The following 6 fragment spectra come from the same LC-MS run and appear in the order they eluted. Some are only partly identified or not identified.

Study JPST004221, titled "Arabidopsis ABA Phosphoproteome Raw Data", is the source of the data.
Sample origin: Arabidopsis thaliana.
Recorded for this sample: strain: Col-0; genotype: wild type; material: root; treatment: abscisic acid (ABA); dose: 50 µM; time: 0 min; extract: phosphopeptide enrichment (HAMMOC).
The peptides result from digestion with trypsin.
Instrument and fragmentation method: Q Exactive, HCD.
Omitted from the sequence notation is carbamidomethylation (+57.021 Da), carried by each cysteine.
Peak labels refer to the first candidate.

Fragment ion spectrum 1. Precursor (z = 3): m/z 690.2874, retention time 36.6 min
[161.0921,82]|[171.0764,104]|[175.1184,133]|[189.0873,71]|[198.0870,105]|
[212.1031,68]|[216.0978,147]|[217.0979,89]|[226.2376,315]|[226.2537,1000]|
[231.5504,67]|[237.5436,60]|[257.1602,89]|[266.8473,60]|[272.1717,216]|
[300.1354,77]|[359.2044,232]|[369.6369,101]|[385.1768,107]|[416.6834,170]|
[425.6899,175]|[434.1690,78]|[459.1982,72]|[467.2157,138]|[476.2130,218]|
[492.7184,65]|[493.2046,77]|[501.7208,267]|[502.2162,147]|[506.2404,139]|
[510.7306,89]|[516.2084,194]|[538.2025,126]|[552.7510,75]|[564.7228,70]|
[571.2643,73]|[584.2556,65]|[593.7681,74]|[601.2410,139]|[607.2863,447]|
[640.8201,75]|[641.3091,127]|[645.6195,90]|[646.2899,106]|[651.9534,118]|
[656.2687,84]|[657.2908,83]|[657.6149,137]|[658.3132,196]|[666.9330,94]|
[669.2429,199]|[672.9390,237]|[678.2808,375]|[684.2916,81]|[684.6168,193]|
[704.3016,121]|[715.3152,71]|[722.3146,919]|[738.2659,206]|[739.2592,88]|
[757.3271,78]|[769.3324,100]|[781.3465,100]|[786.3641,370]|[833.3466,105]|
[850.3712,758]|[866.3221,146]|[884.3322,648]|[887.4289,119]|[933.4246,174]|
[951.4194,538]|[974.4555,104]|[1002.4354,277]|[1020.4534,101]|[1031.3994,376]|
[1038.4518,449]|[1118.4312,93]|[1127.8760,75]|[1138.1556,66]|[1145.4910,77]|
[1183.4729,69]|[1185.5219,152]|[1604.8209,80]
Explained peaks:
- 175.1184: y1 +R
- 272.1717: y2 +P
- 359.2044: y3 +S
- 506.2404: y4 +M[Oxidation]
- 607.2863: y5 +T
- 722.3146: y6 +D
- 850.3712: y7 +Q
- 425.6899: y7(2+)
- 951.4194: y8 +T
- 476.2130: y8(2+)
- 1038.4518: y9 +S
- 1185.5219: y10 +F
- 657.2908: y11(2+) +Q
- 257.1602: b2 +KQ
- 538.2025: b4 +S[Phospho]N
- 669.2429: b5 +M
- 884.3322: b7 +SQ
- 1031.3994: b8 +F
- 516.2084: b8(2+)
- 1118.4312: b9 +S
- 658.3132: y6-CH4SO
- 704.3016: y6-H2O
- 833.3466: y7-NH3
- 416.6834: y7-H2O(2+)
- 974.4555: y9-CH4SO
- 584.2556: y10-H2O(2+)
- 757.3271: y13-H2O(2+)
- 571.2643: b5-H3PO4
- 738.2659: b6-H2O
- 369.6369: b6-H2O(2+)
- 866.3221: b7-H2O
- 933.4246: b8-H3PO4
- 467.2157: b8-H3PO4(2+)
- 1020.4534: b9-H3PO4
- 510.7306: b9-H3PO4(2+)
- 601.2410: b10-H2O(2+)
- 684.6168: parent-NH3(3+)
- 161.0921: ST-CO internal
- 171.0764: ST-H2O internal
- 189.0873: ST internal
- 198.0870: SQ-H2O internal
- 216.0978: SQ internal
Hits: {"KQS[Phospho]NMSQFSTQDTM[Oxidation]SPR": "99%"}
Formula: C79H130N25O34PS2
Cleavages seen: 14 of 16
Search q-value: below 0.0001
From protein: Probable phospholipid-transporting ATPase 4 (ALA4, Q9LNQ4)
Location: 1198-1214

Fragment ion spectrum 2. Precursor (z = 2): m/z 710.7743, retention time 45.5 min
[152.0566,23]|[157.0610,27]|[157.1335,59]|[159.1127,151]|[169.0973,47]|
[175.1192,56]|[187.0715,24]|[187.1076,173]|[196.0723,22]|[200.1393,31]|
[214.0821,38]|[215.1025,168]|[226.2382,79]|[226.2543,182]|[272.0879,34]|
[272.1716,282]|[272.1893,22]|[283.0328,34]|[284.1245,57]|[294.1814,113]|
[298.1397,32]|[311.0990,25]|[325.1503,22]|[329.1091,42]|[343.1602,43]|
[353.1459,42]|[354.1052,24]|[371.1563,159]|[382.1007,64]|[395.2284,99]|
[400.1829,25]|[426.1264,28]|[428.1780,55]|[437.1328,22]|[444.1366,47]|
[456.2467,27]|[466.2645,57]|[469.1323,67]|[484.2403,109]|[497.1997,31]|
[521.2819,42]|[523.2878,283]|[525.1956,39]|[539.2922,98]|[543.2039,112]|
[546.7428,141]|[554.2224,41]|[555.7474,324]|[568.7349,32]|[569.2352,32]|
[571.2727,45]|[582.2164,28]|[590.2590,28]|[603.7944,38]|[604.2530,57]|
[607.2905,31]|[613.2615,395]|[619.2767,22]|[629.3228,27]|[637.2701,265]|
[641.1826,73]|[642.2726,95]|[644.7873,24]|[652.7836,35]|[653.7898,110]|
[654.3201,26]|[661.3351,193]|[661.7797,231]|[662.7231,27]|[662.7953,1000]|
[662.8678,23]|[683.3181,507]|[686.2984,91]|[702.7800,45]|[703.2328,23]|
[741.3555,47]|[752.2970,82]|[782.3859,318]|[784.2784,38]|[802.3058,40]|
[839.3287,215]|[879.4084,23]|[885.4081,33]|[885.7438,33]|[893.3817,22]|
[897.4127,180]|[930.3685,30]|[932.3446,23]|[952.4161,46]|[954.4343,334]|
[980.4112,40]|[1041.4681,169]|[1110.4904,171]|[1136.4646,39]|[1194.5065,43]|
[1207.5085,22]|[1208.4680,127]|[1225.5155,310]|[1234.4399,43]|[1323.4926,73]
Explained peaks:
- 175.1192: y1 +R
- 272.1716: y2 +P
- 637.2701: y5 +PST[Phospho]
- 752.2970: y6 +D
- 839.3287: y7 +S
- 952.4161: y8 +L
- 1234.4399: y10 +S[Phospho]D
- 187.1076: b2 +SV
- 354.1052: b3 +S[Phospho]
- 469.1323: b4 +D
- 582.2164: b5 +L
- 784.2784: b7 +SD
- 539.2922: y5-H3PO4
- 654.3201: y6-H3PO4
- 741.3555: y7-H3PO4
- 1136.4646: y10-H3PO4
- 568.7349: y10-H3PO4(2+)
- 169.0973: b2-H2O
- 371.1563: b4-H3PO4
- 484.2403: b5-H3PO4
- 571.2727: b6-H3PO4
- 686.2984: b7-H3PO4
- 159.1127: a2
- 554.2224: a5
- 661.7797: parent-H3PO4(2+)
- 382.1007: VS[Phospho]D internal
- 569.2352: y10-H3PO4(2+) 13C
Hits: {"SVS[Phospho]DLSDPST[Phospho]PR": "65%", "SVS[Phospho]DLSDPS[Phospho]TPR": "30%"}

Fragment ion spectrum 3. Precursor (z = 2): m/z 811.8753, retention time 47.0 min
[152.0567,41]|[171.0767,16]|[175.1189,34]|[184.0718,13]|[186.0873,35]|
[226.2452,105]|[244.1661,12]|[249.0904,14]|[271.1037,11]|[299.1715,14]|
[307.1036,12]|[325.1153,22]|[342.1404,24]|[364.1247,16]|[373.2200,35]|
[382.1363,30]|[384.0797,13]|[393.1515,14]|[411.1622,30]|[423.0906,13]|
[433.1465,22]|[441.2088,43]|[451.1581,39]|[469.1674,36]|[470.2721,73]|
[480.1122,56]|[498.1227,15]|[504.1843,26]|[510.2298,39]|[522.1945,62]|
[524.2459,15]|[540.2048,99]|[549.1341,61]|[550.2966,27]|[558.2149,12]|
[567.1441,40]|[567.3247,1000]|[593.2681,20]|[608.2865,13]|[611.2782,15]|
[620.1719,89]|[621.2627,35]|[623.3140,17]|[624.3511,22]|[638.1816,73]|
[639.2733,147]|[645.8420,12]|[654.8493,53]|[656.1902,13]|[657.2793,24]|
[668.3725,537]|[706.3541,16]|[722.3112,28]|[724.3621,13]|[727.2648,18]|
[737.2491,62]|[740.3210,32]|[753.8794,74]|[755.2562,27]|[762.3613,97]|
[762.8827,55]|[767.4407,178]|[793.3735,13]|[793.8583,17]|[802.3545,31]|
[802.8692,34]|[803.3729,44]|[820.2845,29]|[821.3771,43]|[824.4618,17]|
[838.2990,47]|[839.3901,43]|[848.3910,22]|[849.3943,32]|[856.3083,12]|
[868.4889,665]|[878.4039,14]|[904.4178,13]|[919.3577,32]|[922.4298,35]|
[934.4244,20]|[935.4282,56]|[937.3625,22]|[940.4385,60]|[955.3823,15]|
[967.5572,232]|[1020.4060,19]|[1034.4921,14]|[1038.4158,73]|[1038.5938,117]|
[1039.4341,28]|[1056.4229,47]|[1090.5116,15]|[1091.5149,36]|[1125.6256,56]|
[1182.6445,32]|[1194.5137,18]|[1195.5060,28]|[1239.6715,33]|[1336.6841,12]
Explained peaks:
- 175.1189: y1 +R
- 373.2200: y3 +PT
- 470.2721: y4 +P
- 567.3247: y5 +P
- 668.3725: y6 +T
- 767.4407: y7 +V
- 868.4889: y8 +T
- 967.5572: y9 +V
- 1038.5938: y10 +A
- 1125.6256: y11 +S
- 1182.6445: y12 +G
- 1239.6715: y13 +G
- 384.0797: b3 +ESS[Phospho]
- 498.1227: b5 +GG
- 656.1902: b7 +SA
- 755.2562: b8 +V
- 856.3083: b9 +T
- 955.3823: b10 +V
- 1056.4229: b11 +T
- 550.2966: y5-NH3
- 654.8493: y14-H3PO4(2+)
- 423.0906: b4-H2O
- 480.1122: b5-H2O
- 567.1441: b6-H2O
- 558.2149: b7-H3PO4
- 638.1816: b7-H2O
- 657.2793: b8-H3PO4
- 737.2491: b8-H2O
- 838.2990: b9-H2O
- 937.3625: b10-H2O
- 1038.4158: b11-H2O
- 727.2648: a8
- 762.8827: parent-H3PO4(2+)
- 802.8692: parent-H2O(2+)
- 803.3729: parent-H2O(2+) 13C
Hits: {"ESS[Phospho]GGSAVTVTPPPTR": "75%", "ES[Phospho]SGGSAVTVTPPPTR": "25%"}
From protein: (thale cress) hypothetical protein (At3g05850, A0A384KT86)
Location: 719-734

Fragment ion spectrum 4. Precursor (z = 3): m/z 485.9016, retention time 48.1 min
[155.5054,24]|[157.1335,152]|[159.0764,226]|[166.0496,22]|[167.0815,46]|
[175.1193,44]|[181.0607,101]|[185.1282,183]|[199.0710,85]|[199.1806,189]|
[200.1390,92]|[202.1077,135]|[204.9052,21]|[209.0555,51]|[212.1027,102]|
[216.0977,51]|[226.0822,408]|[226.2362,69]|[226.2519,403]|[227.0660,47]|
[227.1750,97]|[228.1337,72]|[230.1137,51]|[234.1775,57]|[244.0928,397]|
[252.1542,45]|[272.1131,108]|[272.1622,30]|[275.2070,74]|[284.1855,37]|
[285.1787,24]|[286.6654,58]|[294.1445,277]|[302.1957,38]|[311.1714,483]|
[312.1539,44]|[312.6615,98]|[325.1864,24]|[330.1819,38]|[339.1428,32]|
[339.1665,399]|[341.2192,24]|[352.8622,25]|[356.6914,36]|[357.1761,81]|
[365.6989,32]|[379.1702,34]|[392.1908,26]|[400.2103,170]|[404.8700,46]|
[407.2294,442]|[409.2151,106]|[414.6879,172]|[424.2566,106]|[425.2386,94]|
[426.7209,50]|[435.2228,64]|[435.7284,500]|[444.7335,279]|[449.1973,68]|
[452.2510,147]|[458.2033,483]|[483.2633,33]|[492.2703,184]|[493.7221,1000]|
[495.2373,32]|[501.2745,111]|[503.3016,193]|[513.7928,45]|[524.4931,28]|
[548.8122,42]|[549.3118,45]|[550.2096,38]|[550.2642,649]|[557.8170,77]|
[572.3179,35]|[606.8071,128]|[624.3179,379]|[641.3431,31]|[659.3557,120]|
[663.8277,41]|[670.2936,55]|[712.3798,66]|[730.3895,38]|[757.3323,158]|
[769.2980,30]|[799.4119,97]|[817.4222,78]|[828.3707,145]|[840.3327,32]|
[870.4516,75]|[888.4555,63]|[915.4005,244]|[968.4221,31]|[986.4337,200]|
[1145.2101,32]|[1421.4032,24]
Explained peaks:
- 275.2070: y2 +KK
- 503.3016: y4 +PM
- 252.1542: y4(2+)
- 670.2936: y5 +S[Phospho]
- 757.3323: y6 +S
- 379.1702: y6(2+)
- 828.3707: y7 +A
- 414.6879: y7(2+)
- 915.4005: y8 +S
- 458.2033: y8(2+)
- 986.4337: y9 +A
- 493.7221: y9(2+)
- 550.2642: y10(2+) +I
- 606.8071: y11(2+) +I
- 404.8700: y11(3+)
- 663.8277: y12(2+) +N
- 244.0928: b2 +EN
- 357.1761: b3 +I
- 572.3179: y5-H3PO4
- 286.6654: y5-H3PO4(2+)
- 659.3557: y6-H3PO4
- 330.1819: y6-H3PO4(2+)
- 730.3895: y7-H3PO4
- 365.6989: y7-H3PO4(2+)
- 817.4222: y8-H3PO4
- 409.2151: y8-H3PO4(2+)
- 449.1973: y8-H2O(2+)
- 888.4555: y9-H3PO4
- 968.4221: y9-H2O
- 444.7335: y9-H3PO4(2+)
- 501.2745: y10-H3PO4(2+)
- 557.8170: y11-H3PO4(2+)
- 226.0822: b2-H2O
- 227.0660: b2-NH3
- 339.1665: b3-H2O
- 452.2510: b4-H2O
- 216.0977: a2
- 157.1335: IA-CO internal
- 159.0764: AS internal
- 185.1282: IA internal
- 199.1806: II-CO internal
- 200.1390: NI-CO internal
- 212.1027: ASA-H2O internal
- 227.1750: II internal
- 228.1337: NI internal
- 230.1137: ASA internal
- 272.1622: IAS internal
- 341.2192: NII internal
Hits: {"ENIIASASS[Phospho]PMKK": "98%"}
Formula: C58H103N16O23PS
Cleavages seen: 10 of 12
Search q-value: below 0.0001

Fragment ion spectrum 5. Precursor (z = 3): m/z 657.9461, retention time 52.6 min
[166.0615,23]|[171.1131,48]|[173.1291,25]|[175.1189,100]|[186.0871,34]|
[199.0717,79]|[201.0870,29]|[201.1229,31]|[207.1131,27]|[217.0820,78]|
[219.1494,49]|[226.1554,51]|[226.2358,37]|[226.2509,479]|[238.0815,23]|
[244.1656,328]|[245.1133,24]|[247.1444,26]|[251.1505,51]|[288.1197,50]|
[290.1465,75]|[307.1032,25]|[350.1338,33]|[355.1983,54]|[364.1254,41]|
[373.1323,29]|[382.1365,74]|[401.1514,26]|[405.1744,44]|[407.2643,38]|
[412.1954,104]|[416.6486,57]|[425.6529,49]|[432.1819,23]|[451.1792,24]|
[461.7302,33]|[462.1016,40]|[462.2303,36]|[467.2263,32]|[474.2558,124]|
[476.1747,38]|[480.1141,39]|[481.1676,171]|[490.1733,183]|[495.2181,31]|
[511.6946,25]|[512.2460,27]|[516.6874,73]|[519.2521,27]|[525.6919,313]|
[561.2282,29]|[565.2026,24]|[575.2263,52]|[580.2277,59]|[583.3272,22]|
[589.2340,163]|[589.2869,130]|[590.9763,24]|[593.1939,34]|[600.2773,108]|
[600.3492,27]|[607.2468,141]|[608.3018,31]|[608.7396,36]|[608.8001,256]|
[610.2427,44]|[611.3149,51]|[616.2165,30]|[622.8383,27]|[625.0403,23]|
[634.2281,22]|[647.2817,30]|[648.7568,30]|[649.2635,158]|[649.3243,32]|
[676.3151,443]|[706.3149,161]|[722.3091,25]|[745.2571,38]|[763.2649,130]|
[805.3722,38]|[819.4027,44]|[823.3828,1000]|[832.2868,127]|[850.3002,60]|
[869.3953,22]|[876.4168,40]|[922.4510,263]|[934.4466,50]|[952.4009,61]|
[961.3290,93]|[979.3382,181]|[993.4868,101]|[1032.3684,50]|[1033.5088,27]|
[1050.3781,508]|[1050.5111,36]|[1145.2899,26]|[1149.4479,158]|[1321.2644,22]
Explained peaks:
- 244.1656: y2 +PK
- 474.2558: y4 +TE
- 589.2869: y5 +D
- 676.3151: y6 +S
- 823.3828: y7 +F
- 412.1954: y7(2+)
- 922.4510: y8 +V
- 461.7302: y8(2+)
- 993.4868: y9 +A
- 251.1505: b2 +IH
- 634.2281: b5 +S[Phospho]DT
- 763.2649: b6 +E
- 382.1365: b6(2+)
- 850.3002: b7 +S
- 425.6529: b7(2+)
- 979.3382: b8 +E
- 490.1733: b8(2+)
- 1050.3781: b9 +A
- 525.6919: b9(2+)
- 1149.4479: b10 +V
- 575.2263: b10(2+)
- 648.7568: b11(2+) +F
- 226.1554: y2-H2O
- 355.1983: y3-H2O
- 805.3722: y7-H2O
- 616.2165: b5-H2O
- 745.2571: b6-H2O
- 373.1323: b6-H2O(2+)
- 832.2868: b7-H2O
- 416.6486: b7-H2O(2+)
- 961.3290: b8-H2O
- 481.1676: b8-H2O(2+)
- 952.4009: b9-H3PO4
- 1032.3684: b9-H2O
- 516.6874: b9-H2O(2+)
- 171.1131: AV internal
- 199.0717: DT-H2O internal
- 201.0870: EA internal
- 217.0820: DT internal
- 219.1494: VF-CO internal
- 247.1444: VF internal
- 288.1197: SEA internal
- 350.1338: FSD internal
- 451.1792: FSDT internal
- 462.2303: y8(2+) 13C
Hits: {"IHS[Phospho]DTESEAVFSDTEPK": "95%"}
Formula: C80H123N20O36P
Cleavages seen: 11 of 16
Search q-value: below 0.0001

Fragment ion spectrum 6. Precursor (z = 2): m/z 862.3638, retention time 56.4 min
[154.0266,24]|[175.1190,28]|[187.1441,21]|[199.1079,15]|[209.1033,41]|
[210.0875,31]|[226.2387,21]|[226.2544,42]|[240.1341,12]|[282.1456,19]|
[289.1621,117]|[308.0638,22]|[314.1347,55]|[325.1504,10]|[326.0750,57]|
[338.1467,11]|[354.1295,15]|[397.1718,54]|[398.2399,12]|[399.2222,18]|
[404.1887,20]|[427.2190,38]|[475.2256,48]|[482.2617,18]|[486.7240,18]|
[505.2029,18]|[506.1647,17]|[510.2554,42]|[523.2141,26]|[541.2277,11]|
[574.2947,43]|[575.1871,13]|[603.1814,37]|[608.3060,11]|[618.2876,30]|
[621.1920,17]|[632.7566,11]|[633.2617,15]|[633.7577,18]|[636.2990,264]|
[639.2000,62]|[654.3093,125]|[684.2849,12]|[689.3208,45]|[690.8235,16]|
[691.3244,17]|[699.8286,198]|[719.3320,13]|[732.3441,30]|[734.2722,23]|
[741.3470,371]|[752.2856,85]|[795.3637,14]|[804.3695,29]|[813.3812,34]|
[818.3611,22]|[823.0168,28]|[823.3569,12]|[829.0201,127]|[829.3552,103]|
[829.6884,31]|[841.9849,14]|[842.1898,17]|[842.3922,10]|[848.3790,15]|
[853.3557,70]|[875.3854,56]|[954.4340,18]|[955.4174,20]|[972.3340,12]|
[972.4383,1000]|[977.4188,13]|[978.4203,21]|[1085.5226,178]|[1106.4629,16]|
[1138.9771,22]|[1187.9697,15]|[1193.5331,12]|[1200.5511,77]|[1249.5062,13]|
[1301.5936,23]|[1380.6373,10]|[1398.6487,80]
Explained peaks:
- 175.1190: y1 +R
- 289.1621: y2 +N
- 404.1887: y3 +D
- 475.2256: y4 +A
- 574.2947: y5 +V
- 689.3208: y6 +D
- 818.3611: y7 +E
- 875.3854: y8 +G
- 972.4383: y9 +P
- 486.7240: y9(2+)
- 1085.5226: y10 +L
- 1200.5511: y11 +D
- 1301.5936: y12 +T
- 1398.6487: y13 +P
- 699.8286: y13(2+)
- 326.0750: b3 +GST[Phospho]
- 639.2000: b6 +PTD
- 752.2856: b7 +L
- 1249.5062: b12
- 954.4340: y9-H2O
- 955.4174: y9-NH3
- 1380.6373: y13-H2O
- 690.8235: y13-H2O(2+)
- 741.3470: y14-H3PO4(2+)
- 308.0638: b3-H2O
- 325.1504: b4-H3PO4
- 506.1647: b5-H2O
- 541.2277: b6-H3PO4
- 621.1920: b6-H2O
- 654.3093: b7-H3PO4
- 734.2722: b7-H2O
- 813.3812: parent-H3PO4(2+)
- 853.3557: parent-H2O(2+)
- 199.1079: PT internal
- 314.1347: PTD internal
- 427.2190: PTDL internal
- 691.3244: y13-H2O(2+) 13C
Hits: {"GST[Phospho]PTDLPGEDVADNR": "95%"}
Formula: C66H107N20O32P
Cleavages seen: 13 of 15
From protein: NADP-dependent malic enzyme 2 (NADP-ME2, Q9LYG3)
Location: 2-17